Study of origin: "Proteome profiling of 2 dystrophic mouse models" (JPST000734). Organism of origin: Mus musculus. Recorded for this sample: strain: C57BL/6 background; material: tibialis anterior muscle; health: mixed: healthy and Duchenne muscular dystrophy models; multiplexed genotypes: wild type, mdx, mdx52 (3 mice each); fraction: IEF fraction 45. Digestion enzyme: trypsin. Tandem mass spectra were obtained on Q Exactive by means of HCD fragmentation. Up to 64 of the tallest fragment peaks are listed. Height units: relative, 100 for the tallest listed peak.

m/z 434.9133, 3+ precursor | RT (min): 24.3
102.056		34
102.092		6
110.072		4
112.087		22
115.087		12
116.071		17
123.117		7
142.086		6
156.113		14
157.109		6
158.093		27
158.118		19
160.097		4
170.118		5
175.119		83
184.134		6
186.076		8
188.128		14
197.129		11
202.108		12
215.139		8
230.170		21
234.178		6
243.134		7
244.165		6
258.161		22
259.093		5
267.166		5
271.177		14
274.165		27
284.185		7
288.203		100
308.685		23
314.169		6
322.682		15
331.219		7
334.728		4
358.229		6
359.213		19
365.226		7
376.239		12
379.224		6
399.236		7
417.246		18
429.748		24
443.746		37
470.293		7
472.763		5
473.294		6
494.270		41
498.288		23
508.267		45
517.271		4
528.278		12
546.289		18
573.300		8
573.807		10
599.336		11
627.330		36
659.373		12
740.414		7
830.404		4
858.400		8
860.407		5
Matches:
#1 (tmt)-ERELEEIR: 0.50
#2 (tmt)-ERELEELR: 0.50
The sequence fits with Ile and with Leu.
Measured neutral mass: 1301.718 Da
Identified fragments (first sequence):
mz,ion
102.06,immonium E
112.09,immonium R-NH3
157.11,y1-H2O
158.09,y1-NH3
175.12,y1
215.14,int EL-CO
230.17,cleaved tag
243.13,int EL
258.16,b2++
259.09,int EE
271.18,y2-NH3
288.20,y2
314.17,b3-NH3++
322.68,b3++
331.22,a1
359.21,b1
379.22,b4++
399.24,y3-H2O
417.25,y3
443.75,b5++
472.76,y7++
498.29,b2-NH3
508.27,b6++
528.28,y4-H2O
546.29,y4
627.33,b3-NH3
659.37,y5
740.41,b4-NH3